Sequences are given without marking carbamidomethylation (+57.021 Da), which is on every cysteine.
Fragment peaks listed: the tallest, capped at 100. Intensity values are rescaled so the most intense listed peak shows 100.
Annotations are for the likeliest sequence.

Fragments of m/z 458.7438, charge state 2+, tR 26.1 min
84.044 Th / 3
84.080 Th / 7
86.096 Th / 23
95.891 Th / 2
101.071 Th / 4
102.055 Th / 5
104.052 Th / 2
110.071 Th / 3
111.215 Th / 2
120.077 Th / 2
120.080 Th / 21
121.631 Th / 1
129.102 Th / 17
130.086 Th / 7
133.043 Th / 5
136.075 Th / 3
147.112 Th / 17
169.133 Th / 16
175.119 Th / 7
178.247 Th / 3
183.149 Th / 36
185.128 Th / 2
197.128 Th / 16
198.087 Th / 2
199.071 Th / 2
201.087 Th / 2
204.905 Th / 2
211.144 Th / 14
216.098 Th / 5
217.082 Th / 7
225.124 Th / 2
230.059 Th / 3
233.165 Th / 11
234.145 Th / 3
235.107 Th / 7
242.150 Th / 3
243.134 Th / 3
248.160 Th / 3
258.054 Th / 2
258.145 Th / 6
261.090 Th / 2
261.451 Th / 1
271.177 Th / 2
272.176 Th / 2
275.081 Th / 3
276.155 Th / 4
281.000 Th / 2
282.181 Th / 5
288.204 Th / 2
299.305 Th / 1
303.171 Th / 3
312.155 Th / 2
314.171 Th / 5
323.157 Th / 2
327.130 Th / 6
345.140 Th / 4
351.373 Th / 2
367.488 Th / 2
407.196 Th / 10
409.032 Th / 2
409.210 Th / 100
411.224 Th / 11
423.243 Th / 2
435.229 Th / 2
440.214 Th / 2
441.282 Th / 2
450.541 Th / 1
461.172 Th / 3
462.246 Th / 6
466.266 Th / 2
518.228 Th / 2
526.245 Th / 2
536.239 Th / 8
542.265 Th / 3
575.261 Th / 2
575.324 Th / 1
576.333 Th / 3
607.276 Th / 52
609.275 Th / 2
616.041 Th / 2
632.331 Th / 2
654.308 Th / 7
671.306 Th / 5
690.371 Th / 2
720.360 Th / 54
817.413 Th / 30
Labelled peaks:
84.044,immonium E-H2O
84.080,immonium K-NH3
86.096,immonium L/I
102.055,immonium E
104.052,immonium M
129.102,y1-H2O+
130.086,y1-NH3+
147.112,y1+
169.133,a2+
183.149,PL-CO internal
185.128,LA internal
197.128,b2+
201.087,AE internal
211.144,PL internal
258.145,y2-H2O+
261.090,EM internal
276.155,y2+
282.181,PLA internal
314.171,LAE internal
407.196,y3+
409.210,y7++
411.224,PLAE internal
461.172,AEME internal
518.228,y4-H2O+
536.239,y4+
542.265,PLAEM internal
607.276,y5+
671.306,PLAEME internal
720.360,y6+
817.413,y7+
Proposed peptides:
#1 VPLAEMEK - 99%
Error: -0.6 ppm; Backbone bonds with an ion: 7 of 7; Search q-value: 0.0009; Measured neutral mass: 915.473 Da; Cleavage: one end was not made by the enzyme

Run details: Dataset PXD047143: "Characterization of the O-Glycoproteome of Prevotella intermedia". Sample organism: Prevotella intermedia ATCC 25611 = DSM 20706. Cells lysed and fractionated; SDS-PAGE into 12 gel segments, in-gel trypsin digestion; Dionex UHPLC with Orbitrap Fusion Lumos, FAIMS, HCD/CID/ETD/EThcD. Conditions of this sample: strain: ATCC 25611. Digestion: trypsin. Run on Orbitrap Fusion Lumos.